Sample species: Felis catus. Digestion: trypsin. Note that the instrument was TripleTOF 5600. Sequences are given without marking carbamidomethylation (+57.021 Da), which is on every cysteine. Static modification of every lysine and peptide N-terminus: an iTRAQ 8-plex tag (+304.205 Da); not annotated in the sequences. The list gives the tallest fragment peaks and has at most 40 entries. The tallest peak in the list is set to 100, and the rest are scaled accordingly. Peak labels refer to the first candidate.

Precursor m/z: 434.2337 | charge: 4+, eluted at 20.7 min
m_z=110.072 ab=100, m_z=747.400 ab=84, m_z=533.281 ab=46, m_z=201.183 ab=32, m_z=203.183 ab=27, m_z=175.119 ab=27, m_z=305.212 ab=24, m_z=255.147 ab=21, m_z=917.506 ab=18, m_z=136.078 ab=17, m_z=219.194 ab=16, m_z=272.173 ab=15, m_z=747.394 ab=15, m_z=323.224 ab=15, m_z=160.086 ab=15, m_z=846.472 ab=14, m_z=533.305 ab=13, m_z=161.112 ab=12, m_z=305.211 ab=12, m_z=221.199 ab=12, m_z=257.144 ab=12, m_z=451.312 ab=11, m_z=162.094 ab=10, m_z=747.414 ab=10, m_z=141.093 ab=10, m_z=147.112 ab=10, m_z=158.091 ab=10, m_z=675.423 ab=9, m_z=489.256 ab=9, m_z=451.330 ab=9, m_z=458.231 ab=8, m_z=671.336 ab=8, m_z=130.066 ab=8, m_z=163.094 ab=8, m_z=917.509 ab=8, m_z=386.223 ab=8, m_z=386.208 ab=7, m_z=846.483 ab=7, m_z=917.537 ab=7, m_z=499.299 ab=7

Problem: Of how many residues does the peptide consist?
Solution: Number of residues: 12.

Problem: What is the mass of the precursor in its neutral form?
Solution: M = (m/z − 1.00728) × 4 = 1732.906 Da.

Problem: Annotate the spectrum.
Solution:
175.12 → y1 +R
272.17 → y2 +P
386.21 → y3 +N
533.28 → y4 +F
747.40 → b4
846.47 → b5 +V
917.51 → b6 +A
158.09 → y1-NH3
255.15 → y2-NH3
110.07 → imm H
305.21 → whole tag

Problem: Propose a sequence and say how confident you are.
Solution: RGNDVAFHFNPR (prob. 0.99)

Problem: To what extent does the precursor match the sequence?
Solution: The m/z should be 434.2339 in theory, so the error is -0.4 ppm.

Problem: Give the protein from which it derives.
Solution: Galectin (LGALS3, A0ABI7Z349), residues 191 to 202.